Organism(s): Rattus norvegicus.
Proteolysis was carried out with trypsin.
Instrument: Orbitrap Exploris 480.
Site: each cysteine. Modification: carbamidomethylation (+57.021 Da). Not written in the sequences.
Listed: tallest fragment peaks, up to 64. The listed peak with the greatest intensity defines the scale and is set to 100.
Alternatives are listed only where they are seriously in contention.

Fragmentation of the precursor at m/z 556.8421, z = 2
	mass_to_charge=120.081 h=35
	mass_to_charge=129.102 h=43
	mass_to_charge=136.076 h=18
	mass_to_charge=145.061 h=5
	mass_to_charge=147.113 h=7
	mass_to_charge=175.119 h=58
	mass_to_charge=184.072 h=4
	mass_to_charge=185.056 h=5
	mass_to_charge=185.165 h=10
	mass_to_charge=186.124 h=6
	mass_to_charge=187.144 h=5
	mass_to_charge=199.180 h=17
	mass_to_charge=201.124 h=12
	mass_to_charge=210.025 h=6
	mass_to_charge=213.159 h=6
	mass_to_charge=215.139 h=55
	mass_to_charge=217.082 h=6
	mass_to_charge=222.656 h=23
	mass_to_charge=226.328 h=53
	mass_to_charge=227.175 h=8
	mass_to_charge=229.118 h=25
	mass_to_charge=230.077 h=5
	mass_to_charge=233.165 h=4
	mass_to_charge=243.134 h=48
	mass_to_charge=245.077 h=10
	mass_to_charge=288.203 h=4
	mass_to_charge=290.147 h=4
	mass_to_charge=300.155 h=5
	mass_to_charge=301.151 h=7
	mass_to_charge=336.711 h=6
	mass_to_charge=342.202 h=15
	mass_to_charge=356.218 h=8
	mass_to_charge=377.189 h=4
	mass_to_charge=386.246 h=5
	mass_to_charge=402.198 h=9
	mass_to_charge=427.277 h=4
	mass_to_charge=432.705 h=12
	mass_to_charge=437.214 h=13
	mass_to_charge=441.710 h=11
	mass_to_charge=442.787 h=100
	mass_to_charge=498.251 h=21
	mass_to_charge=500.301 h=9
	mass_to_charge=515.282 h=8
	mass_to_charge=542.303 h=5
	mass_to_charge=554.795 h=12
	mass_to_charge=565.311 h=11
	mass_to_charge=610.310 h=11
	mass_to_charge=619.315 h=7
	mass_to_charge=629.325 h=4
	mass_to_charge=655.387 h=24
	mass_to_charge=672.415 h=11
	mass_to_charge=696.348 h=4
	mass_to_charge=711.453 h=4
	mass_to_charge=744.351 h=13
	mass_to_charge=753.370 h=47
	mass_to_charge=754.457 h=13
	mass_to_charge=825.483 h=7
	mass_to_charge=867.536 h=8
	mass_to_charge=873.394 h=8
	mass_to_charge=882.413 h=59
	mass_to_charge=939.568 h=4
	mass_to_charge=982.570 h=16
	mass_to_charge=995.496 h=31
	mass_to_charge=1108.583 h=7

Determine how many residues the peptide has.
It contains 9 residues.

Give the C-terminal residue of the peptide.
Residue: arginine (R).

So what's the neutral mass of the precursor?
Multiplying (m/z − 1.00728) by 2 gives a neutral mass of 1111.670 Da.

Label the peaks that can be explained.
[(175.119, "y1 +R"), (288.203, "y2 +I"), (672.415, "y5 +LDR"), (336.711, "y5++"), (386.246, "y6++ +V"), (442.787, "y7++ +L"), (500.301, "y8++ +D"), (229.118, "b2 +ID"), (342.202, "b3 +L"), (825.483, "b7"), (427.277, "y3-NH3"), (542.303, "y4-NH3"), (655.387, "y5-NH3"), (754.457, "y6-NH3"), (867.536, "y7-NH3"), (982.570, "y8-NH3"), (201.124, "a2")]

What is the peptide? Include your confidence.
IDLVLDRIR
Estimated probability: 0.99